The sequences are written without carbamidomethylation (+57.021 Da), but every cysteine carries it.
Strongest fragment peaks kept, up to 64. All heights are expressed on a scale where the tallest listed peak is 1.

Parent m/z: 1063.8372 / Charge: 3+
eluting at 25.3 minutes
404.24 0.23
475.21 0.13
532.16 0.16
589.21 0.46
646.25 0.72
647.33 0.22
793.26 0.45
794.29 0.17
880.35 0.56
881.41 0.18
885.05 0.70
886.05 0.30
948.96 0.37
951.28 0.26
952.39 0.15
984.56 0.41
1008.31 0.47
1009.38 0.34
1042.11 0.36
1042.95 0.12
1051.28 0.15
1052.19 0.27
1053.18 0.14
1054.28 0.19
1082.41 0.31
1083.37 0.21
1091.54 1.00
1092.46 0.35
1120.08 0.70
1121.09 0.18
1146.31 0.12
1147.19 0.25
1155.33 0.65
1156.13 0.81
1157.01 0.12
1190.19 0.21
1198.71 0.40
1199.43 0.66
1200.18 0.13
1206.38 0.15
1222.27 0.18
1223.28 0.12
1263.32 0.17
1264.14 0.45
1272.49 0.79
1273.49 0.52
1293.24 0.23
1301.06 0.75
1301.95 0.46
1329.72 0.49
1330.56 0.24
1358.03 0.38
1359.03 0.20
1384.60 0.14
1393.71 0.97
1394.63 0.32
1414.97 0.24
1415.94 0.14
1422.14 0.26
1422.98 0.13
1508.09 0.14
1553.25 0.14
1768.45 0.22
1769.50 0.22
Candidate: GVAAQGNAPARDEAAIADAFADVGASFGGGAGGDR, probability 0.90
Chemical formula: C133H205N43O49 | Theoretical neutral mass: 3188.4871 Da | Intensity explained: 59% | Backbone bonds with an ion: 13 of 34 | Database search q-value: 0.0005 | Order not fixed by the main ion series: G1-F20, G33-R35
What each peak is:
b(23)++	1091.54
b(31)++	1393.71
b(27)++	1272.49
b(28)++	1301.06
y(8)	646.25
b(24)++	1120.08
b(26)++	1199.43
b(25)++	1155.33
y(10)	880.35
b(29)++	1329.72
y(12)	1008.31
y(7)	589.21
y(9)	793.26
b(21)++	984.56
b(30)++	1358.03
b(20)++	948.96
b(22)++	1042.11
y(12) 13C	1009.38
y(11)	951.28
b(32)++	1422.14
y(4)	404.24
y(8) 13C	647.33
b(26)-H2O++	1190.19
y(10) 13C	881.41
y(9) 13C	794.29
y(6)	532.16
y(11) 13C	952.39
b(31)-H2O++	1384.60
b(34)++ or y(33)-H2O++	1508.09
y(5)	475.21

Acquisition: Protease for the digest: trypsin. Acquisition was done on LTQ Orbitrap. Expect fragment mass errors of up to 0.5 m/z.